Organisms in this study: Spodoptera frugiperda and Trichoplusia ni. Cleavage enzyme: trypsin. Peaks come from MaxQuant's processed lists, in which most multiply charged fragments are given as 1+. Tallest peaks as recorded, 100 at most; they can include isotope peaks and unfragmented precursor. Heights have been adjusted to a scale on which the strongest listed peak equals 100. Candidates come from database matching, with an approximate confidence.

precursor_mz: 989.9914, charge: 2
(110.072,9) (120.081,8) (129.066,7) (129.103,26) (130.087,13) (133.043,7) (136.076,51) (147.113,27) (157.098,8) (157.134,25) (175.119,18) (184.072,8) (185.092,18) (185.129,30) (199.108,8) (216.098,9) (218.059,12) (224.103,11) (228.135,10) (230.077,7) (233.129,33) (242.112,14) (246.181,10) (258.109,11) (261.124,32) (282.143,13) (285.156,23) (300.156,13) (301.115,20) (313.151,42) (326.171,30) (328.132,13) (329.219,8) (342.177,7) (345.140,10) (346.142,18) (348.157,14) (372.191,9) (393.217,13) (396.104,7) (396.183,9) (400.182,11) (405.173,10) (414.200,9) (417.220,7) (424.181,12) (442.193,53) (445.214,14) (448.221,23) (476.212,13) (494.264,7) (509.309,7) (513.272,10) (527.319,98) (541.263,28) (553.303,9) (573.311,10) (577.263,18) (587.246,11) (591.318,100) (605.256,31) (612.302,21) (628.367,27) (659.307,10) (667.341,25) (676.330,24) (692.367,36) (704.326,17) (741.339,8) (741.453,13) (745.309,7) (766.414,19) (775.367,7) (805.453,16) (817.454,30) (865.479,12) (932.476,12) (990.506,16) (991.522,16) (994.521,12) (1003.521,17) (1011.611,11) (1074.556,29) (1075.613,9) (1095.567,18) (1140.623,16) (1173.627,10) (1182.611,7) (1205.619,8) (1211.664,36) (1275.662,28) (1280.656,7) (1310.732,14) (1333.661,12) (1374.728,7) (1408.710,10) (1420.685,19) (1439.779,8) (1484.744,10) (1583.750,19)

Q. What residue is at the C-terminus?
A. The residue is lysine (K).

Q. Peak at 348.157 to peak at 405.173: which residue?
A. Measured gap 57.016 versus residue mass 57.021: a match to glycine (G).

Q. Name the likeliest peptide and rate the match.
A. YPSGAEVAEGNVLTPTM[Oxidation]VK 99%

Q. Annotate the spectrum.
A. 129.103 is y1-H2O; 130.087 is y1-NH3; 136.076 is Y immonium; 147.113 is y1; 216.098 is SGA internal; 224.103 is PSG-H2O internal; 233.129 is a2; 242.112 is PSG internal; 246.181 is y2; 258.109 is GAE internal; 261.124 is b2; 282.143 is AEV-H2O internal; 300.156 is AEV internal; 301.115 is EGN internal; 313.151 is PSGA internal; 328.132 is PTM[Oxidation]-H2O internal; 329.219 is y3-CH4SO; 345.140 is SGAE internal; 346.142 is PTM[Oxidation] internal; 348.157 is b3; 393.217 is y3; 400.182 is EGNV internal; 405.173 is b4; 442.193 is PSGAE internal; 445.214 is PTM[Oxidation]V internal; 448.221 is a5; 476.212 is b5; 494.264 is y4; 527.319 is y5-CH4SO; 541.263 is PSGAEV internal; 573.311 is y5-H2O; 577.263 is a6; 587.246 is b6-H2O; 591.318 is y5; 605.256 is b6; 628.367 is y6-CH4SO; 676.330 is a7; 692.367 is y6; 704.326 is b7; 741.453 is y7-CH4SO; 775.367 is b8; 805.453 is y7; 1140.623 is y11-CH4SO; 1211.664 is y12-CH4SO; 1275.662 is y12; 1310.732 is y13-CH4SO; 1374.728 is y13; 1439.779 is y14-CH4SO

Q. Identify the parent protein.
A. Protein D2 isoform X1 (LOC118274890, A0A2H1X2Y7, Spodoptera frugiperda), residues 57 to 75.

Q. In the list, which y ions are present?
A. y1, y2, y3, y4, y5, y6, y7, y12 and y13.

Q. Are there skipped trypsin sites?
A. None present.